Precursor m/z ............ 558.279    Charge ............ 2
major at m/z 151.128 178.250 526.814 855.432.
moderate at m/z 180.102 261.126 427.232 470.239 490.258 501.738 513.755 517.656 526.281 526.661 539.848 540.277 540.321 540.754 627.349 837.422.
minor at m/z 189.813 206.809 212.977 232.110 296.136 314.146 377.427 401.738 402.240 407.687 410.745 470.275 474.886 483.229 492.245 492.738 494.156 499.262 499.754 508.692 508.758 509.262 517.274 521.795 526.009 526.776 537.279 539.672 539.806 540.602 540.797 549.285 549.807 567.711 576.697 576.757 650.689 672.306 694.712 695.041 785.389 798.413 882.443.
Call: IM[+15.9949]GGNSILHSA [very strong, 99%]
Chemical formula: C46H78N14O16S
Theoretical neutral mass: 1114.5441 Da
Matched intensity: 33%
Bond coverage: 9 of 10
Organism: Homo sapiens
Measured neutral mass: 1114.543 Da
Peaks accounted for: 855.432: y9, 837.422: y9-H2O, 526.281: prec-CH4SO 2+, 501.738: y10 2+, 470.239: b9 2+, 513.755: b10 2+, 540.321: y5, 261.126: b2, 427.232: y4, 627.349: y6, 314.146: y3, 798.413: y8, 492.738: y10-H2O 2+, 785.389: b8-NH3, 672.306: b7-NH3, 296.136: y3-H2O

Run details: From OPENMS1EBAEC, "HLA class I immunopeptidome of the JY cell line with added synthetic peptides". Sample source (organism): Homo sapiens. No digest: the peptides were measured without adding a protease. MS2 fragmentation method: CID.